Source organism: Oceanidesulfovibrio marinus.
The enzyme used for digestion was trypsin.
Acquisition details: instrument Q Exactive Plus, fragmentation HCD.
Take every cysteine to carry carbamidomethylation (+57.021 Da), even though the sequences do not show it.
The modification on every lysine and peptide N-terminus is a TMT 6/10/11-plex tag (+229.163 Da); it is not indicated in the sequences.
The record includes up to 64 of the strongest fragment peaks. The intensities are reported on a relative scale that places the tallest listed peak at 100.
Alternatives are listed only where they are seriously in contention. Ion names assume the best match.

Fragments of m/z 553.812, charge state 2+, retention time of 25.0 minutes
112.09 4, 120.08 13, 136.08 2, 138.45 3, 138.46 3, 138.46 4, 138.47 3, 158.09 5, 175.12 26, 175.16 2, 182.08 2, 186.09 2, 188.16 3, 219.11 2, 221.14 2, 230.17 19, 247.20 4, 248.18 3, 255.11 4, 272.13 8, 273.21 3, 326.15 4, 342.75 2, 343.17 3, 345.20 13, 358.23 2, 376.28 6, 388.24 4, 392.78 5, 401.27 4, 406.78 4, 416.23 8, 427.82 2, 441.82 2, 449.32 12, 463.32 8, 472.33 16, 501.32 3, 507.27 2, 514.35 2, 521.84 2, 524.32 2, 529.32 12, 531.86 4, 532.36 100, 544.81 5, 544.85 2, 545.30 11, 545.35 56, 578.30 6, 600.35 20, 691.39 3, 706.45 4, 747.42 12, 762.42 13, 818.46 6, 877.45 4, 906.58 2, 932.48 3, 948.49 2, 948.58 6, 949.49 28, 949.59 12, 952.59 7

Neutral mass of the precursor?
1105.609 Da. Working: subtract the proton mass 1.00728 from the m/z, then multiply by 2.

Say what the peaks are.
175.12 → y(1) +R
507.27 → y(4) +FAN
578.30 → y(5) +A
691.39 → y(6) +I
762.42 → y(7) +A
345.20 → b(1) +D
416.23 → b(2) +A
529.32 → b(3) +I
600.35 → b(4) +A
747.42 → b(5) +F
818.46 → b(6) +A
158.09 → y(1)-NH3
272.13 → y(2)-NH3
343.17 → y(3)-NH3
388.24 → a(2)
501.32 → a(3)
544.81 → prec-H2O^2
545.30 → prec-NH3^2
112.09 → Imm-R-NH3
120.08 → Imm-F
230.17 → cleaved tag

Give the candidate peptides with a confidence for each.
DAIAFANR
P(correct): 0.99
Not ruled out: -

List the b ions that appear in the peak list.
b1, b2, b3, b4, b5 and b6.

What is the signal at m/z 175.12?
m/z 175.12 is assigned as y(1), that is, the last residue (R), charge 1+.